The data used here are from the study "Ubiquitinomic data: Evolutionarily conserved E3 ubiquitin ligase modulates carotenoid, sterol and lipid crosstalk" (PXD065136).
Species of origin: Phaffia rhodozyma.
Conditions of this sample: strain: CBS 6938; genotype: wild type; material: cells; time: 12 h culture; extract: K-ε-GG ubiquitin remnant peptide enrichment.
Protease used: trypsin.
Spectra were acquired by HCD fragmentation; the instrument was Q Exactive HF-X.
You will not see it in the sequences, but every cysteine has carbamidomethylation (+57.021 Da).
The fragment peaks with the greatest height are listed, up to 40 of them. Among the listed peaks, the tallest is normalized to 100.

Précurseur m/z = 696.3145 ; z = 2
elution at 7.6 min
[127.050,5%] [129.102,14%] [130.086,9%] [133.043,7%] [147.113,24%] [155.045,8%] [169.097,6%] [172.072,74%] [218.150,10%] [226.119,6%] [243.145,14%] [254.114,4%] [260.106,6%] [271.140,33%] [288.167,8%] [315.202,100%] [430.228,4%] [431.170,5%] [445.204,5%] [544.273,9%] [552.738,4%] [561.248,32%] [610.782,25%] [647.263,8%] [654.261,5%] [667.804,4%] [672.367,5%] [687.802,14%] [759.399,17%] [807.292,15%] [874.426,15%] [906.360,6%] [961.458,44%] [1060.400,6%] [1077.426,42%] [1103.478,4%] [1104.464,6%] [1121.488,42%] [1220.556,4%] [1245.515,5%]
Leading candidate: GNVCSDSKNDPAK (0.99)
Modified residues: only the fixed ones; Molecular formula: C54H90N18O23S; Calculated mass: 1390.6147 Da; Explained intensity: 92%; Bond coverage: 12 of 12
Fragment matches:
129.102: y(1)-H2O
130.086: y(1)-NH3
133.043: immonium C(cam)
147.113: y(1)
155.045: b(2)-NH3
169.097: int(PA)
172.072: b(2)
218.150: y(2)
243.145: a(3)
254.114: b(3)-NH3
260.106: int(VC)
271.140: b(3)
315.202: y(3)
430.228: y(4)
431.170: b(4)
445.204: int(DSKN)
544.273: y(5)
552.738: y(10)-NH3++
561.248: y(10)++
610.782: y(11)++
667.804: y(12)++
672.367: y(6)
687.802: parent-NH3++
759.399: y(7)
874.426: y(8)
961.458: y(9)
1060.400: b(10)-NH3
1077.426: b(10)
1103.478: y(10)-H2O
1104.464: y(10)-NH3
1121.488: y(10)
1220.556: y(11)
1245.515: b(12)